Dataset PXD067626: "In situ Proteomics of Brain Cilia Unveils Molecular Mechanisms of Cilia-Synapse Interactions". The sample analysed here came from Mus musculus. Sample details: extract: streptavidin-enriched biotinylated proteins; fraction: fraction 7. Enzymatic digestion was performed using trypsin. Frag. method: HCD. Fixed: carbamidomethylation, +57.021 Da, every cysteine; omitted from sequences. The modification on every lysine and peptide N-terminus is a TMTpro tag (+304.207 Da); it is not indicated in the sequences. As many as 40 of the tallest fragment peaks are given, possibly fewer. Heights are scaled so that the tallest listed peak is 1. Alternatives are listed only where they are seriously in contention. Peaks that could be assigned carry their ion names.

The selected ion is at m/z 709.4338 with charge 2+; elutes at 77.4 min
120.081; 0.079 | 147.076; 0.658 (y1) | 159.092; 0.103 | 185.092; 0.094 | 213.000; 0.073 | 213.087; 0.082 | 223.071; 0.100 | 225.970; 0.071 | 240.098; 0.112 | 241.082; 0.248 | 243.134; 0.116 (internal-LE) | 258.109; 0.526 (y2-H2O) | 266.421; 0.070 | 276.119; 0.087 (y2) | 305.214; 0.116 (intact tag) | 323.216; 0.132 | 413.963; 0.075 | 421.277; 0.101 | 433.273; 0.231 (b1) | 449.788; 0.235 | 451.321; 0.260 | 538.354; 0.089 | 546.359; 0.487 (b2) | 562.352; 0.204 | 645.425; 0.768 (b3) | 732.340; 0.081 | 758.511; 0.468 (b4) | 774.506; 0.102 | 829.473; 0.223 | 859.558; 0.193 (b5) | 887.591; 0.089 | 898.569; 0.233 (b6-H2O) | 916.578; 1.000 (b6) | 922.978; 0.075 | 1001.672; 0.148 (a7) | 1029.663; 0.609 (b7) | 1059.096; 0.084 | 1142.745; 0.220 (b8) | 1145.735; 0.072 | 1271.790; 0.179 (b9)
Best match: QIVLTGILEQ
Certainty: almost certain, 99%
PTMs: only the fixed ones; Elemental formula: C58[13C]7H113N13[15N]2O19; Precursor error: +1.3 ppm; Explained intensity: 68%; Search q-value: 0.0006; Species: Mus musculus; Measured neutral mass: 1416.853 Da; Residues the ladder does not order: none